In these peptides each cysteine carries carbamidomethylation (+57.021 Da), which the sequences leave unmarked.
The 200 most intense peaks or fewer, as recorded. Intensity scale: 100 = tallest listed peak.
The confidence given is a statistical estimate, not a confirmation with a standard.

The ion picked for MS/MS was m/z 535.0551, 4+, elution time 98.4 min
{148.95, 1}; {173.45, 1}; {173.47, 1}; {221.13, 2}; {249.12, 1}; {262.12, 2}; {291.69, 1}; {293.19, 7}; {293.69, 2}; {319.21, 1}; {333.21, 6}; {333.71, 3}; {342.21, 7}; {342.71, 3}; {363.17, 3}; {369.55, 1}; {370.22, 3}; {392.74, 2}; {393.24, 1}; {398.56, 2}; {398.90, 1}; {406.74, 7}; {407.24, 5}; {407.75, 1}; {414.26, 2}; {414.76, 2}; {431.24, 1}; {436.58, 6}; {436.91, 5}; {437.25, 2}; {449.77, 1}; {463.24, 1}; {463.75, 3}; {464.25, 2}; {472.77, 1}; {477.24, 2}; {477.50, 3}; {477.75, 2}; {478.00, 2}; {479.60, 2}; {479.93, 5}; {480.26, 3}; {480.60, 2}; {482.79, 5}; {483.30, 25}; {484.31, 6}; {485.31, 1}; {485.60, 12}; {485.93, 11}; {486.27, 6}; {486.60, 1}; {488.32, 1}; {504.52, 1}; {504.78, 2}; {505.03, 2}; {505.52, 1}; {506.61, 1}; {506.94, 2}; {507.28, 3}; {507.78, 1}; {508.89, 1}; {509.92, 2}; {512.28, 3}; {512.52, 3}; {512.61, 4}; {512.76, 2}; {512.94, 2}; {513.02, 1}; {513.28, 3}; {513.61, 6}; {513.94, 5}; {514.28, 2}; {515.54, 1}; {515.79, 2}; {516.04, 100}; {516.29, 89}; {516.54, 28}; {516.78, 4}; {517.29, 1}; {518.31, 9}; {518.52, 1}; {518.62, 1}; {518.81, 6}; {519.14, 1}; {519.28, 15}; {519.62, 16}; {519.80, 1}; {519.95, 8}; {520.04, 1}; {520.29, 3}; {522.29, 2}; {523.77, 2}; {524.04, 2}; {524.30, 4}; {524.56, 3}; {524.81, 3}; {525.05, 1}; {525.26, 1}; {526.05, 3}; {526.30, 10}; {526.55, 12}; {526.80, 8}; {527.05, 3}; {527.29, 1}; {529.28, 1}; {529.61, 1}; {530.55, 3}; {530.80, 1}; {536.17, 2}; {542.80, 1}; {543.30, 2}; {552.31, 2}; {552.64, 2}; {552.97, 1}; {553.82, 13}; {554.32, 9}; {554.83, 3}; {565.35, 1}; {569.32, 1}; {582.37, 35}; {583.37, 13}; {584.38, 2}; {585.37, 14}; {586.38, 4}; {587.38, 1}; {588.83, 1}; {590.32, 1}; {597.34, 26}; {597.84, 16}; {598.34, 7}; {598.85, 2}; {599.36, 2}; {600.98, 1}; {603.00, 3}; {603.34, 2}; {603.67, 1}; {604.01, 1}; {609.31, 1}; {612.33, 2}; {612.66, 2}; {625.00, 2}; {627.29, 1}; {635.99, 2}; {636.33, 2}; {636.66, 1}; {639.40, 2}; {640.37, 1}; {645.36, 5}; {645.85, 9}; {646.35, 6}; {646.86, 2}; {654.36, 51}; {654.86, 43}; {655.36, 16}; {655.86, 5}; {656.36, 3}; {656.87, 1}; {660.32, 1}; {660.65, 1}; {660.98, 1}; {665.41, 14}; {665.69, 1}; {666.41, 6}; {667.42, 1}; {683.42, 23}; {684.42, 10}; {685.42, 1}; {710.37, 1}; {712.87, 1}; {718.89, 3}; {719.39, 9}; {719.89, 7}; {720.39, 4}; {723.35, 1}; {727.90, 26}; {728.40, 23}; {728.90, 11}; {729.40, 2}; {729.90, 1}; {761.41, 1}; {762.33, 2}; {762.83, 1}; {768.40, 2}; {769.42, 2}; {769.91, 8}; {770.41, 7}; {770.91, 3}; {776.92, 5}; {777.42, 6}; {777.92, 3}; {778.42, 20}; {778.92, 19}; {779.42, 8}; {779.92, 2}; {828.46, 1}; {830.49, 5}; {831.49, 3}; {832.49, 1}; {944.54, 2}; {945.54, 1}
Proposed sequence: (+43.01)-RVALVTFNSAAHNKPSLIR
Match confidence: very low, 30%
Identified fragments:
221.13,internal TF-CO
249.12,internal TF
262.12,internal FN
291.69,b(5)++
293.19,y(5)++
293.69,y(5)++ isotope
333.21,b(6)-H2O++
333.71,b(6)-H2O++ isotope
342.21,b(6)++
342.71,b(6)++ isotope
363.17,internal TFN
369.55,y(10)+++
370.22,b(3)
398.56,y(11)+++
398.90,y(11)+++ isotope
406.74,b(7)-H2O++
407.24,b(7)-H2O++ isotope
407.75,b(7)-H2O++ 2nd isotope
414.26,y(7)++
414.76,y(7)++ isotope
436.58,y(12)+++
436.91,y(12)+++ isotope
437.25,y(12)+++ 2nd isotope
472.77,b(8)++
482.79,y(8)++
483.30,b(4)
484.31,b(4) isotope
485.31,b(4) 2nd isotope
485.60,y(13)+++
485.93,y(13)+++ isotope
486.27,y(13)+++ 2nd isotope
486.60,y(13)+++ 3rd isotope
488.32,y(4)
507.28,b(9)-H2O++
507.78,b(9)-H2O++ isotope
516.29,b(9)++
518.31,y(9)++
518.81,y(9)++ isotope
519.28,y(14)+++
519.62,y(14)+++ isotope
519.95,y(14)+++ 2nd isotope
520.29,y(14)+++ 3rd isotope
530.55,precursor-H2O++++
530.80,precursor-NH3++++
542.80,b(10)-H2O++
543.30,b(10)-H2O++ isotope
552.31,y(15)+++
552.64,y(15)+++ isotope
552.97,y(15)+++ 2nd isotope
553.82,y(10)++
554.32,y(10)++ isotope
554.83,y(10)++ 2nd isotope
565.35,b(5)-NH3
582.37,b(5)
583.37,b(5) isotope
584.38,b(5) 2nd isotope
585.37,y(5)
586.38,y(5) isotope
587.38,y(5) 2nd isotope
588.83,y(11)-NH3++
597.34,y(11)++
597.84,y(11)++ isotope
598.34,y(11)++ 2nd isotope
645.36,y(12)-H2O++
645.85,y(12)-NH3++
646.35,y(12)-NH3++ isotope
646.86,y(12)-NH3++ 2nd isotope
654.36,y(12)++
654.86,y(12)++ isotope
655.36,y(12)++ 2nd isotope
655.86,y(12)++ 3rd isotope
665.41,b(6)-H2O
666.41,b(6)-H2O isotope
667.42,b(6)-H2O 2nd isotope
683.42,b(6)
684.42,b(6) isotope
685.42,b(6) 2nd isotope
712.87,b(13)++
718.89,y(13)-H2O++
719.39,y(13)-NH3++
719.89,y(13)-NH3++ isotope
720.39,y(13)-NH3++ 2nd isotope
727.90,y(13)++
728.40,y(13)++ isotope
728.90,y(13)++ 2nd isotope
729.40,y(13)++ 3rd isotope
768.40,b(14)-NH3++
769.42,y(14)-H2O++
769.91,y(14)-NH3++
770.41,y(14)-NH3++ isotope
770.91,y(14)-NH3++ 2nd isotope
776.92,b(14)++
777.42,b(14)++ isotope
777.92,b(14)++ 2nd isotope
778.42,y(14)++
778.92,y(14)++ isotope
779.42,y(14)++ 2nd isotope
779.92,y(14)++ 3rd isotope
830.49,b(7)
831.49,b(7) isotope
832.49,b(7) 2nd isotope
944.54,b(8)
945.54,b(8) isotope

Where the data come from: The sample comes from Mus musculus. The sample: run type: fraction series; strain: C57BL/6; material: hippocampus; extract: synaptosome fraction; treatment: DSSO cross-linking; fraction: SCX fraction 19. Protein cleavage by trypsin. MS2 spectra: CID, acquired on LTQ Orbitrap Elite.